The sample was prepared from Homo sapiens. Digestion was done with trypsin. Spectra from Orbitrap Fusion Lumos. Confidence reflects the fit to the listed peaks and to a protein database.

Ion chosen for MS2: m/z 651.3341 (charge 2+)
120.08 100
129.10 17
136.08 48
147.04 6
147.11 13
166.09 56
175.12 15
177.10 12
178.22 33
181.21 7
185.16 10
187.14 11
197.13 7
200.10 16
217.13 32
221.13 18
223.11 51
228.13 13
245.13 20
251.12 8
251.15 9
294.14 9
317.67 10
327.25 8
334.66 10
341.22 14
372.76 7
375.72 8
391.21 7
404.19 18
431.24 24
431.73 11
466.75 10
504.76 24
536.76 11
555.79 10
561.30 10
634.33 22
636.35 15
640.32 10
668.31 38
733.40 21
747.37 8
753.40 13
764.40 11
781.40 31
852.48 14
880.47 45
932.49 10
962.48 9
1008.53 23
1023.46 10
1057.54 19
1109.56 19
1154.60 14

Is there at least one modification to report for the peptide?
No.

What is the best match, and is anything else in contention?
FPSAQHLVQAGF [confident, 99%]

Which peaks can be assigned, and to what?
immonium F = 120.08, y1+ = 166.09, internal-AQ = 200.10, a2+ = 217.13, y2+ = 223.11, internal-VQ = 228.13, b2+ = 245.13, internal-HL = 251.15, y3+ = 294.14, b6++ = 334.66, internal-LVQ = 341.22, b7++ = 391.21, y4-H2O+ = 404.19, b8-H2O++ = 431.73, b9++ = 504.76, internal-PSAQHL = 634.33, a6+ = 640.32, b6+ = 668.31, a7+ = 753.40, b7+ = 781.40, b8+ = 880.47, b9+ = 1008.53, y10+ = 1057.54, y11+ = 1154.60

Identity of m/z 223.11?
That peak, m/z 223.11, is y2+: the last 2 residues (GF), charge 1+.

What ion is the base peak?
For m/z 120.08, the assignment is immonium F: the immonium ion of phenylalanine.

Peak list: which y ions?
y1, y2, y3, y10 and y11.

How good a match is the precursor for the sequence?
Taking 651.3355 as the calculated m/z, the error equals -2.1 ppm.